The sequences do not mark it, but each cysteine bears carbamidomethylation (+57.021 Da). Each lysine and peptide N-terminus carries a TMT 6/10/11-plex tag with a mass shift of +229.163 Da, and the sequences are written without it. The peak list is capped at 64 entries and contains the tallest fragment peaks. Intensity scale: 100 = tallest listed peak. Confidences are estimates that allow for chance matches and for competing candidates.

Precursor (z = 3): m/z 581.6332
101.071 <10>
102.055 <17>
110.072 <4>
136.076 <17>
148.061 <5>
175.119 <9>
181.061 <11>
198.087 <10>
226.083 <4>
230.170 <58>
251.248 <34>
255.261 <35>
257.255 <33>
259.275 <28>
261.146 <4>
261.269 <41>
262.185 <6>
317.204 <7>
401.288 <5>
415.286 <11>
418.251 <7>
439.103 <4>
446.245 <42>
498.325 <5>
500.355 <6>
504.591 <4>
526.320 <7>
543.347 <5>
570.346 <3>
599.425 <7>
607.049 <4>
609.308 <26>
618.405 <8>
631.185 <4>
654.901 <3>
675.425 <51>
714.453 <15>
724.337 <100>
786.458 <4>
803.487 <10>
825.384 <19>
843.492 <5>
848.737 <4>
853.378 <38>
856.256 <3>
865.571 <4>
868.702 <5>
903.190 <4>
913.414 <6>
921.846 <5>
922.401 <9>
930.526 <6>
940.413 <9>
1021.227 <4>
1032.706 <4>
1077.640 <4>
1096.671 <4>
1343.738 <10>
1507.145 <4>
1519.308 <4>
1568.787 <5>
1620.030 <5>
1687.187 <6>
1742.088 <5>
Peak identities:
101.071  imm Q
102.055  imm E
136.076  imm Y
148.061  y1
230.170  intact tag
261.146  y2
317.204  b1
415.286  GK internal
418.251  a2
446.245  b2
543.347  QGK internal
609.308  b3
618.405  y3
675.425  y4
724.337  b4
786.458  y5-NH3
803.487  y5
825.384  a5
853.378  b5
922.401  b6-H2O
940.413  b6
Putative peptide: SEYDESQGKLE
Est. probability: 0.99
Monoisotopic mass: 1741.8776 Da | Mass error: +0.1 ppm | Bonds covered: 10 of 10 | Protein: Uncharacterized protein (MGAL_10B024340, A0A8B6GCS6) | Residues: 121-131 | Organism: Mytilus galloprovincialis | Termini: one end was not made by the enzyme

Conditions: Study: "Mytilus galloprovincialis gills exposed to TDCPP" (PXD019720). The sample was obtained from Mytilus galloprovincialis. Experimental condition: run type: fraction series; material: gills; mixed conditions: control, solvent control (acetone) and TDCPP 10 µg/L at 7 and 28 days; extract: high pH reversed-phase peptide fraction; fraction: fraction 1. The protease here was trypsin. Measured on LTQ Orbitrap Elite.